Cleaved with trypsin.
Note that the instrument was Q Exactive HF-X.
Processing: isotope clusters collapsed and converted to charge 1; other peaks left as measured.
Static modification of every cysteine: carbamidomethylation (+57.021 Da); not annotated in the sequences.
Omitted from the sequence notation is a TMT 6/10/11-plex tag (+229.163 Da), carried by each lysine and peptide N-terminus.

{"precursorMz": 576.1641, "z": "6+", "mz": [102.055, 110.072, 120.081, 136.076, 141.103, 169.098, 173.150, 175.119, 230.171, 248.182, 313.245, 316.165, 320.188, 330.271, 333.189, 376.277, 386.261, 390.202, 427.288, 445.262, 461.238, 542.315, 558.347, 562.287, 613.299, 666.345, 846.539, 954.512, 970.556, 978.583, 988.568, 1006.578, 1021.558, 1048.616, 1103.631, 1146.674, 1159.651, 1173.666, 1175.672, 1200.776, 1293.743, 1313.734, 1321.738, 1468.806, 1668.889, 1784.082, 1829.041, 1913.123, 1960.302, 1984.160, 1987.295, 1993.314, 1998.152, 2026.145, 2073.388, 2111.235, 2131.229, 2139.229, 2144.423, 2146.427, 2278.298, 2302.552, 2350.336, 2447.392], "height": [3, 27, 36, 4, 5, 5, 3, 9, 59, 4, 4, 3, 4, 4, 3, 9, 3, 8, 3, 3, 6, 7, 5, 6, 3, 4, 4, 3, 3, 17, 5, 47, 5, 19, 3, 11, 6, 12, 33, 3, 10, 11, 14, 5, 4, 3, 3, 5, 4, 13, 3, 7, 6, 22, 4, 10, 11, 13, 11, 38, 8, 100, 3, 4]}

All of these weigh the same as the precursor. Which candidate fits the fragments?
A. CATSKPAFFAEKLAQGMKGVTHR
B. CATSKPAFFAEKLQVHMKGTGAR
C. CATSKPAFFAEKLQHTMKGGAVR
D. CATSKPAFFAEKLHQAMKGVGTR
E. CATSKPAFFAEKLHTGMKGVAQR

CATSKPAFFAEKLHQAMKGVGTR, choice D. Matches among the b and y ions: 17 for A, 17 for B, 18 for C, 21 for D and 17 for E.

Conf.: confident, 99%
Fragment annotation: 230.171 cleaved tag; 1006.578 b5; 120.081 imm F; 110.072 imm H; 2026.145 b12; 1048.616 y8; 978.583 a5; 1321.738 b8; 1984.160 y14; 2139.229 b13; 1313.734 y10; 2131.229 y15; 1293.743 a8; 2111.235 a13; 175.119 y1; 390.202 b1; 2278.298 y16; 1998.152 a12; 461.238 b2; 1159.651 y9-17; 562.287 b3; 169.098 internal-PA; 558.347 internal-AEK; 988.568 b18^3+; 141.103 internal-PA-28; 1468.806 b9; 1913.123 y13; 1668.889 b11; 846.539 y6; 1784.082 y12; 333.189 y3; 1103.631 b6; 316.165 y3-17; 102.055 imm E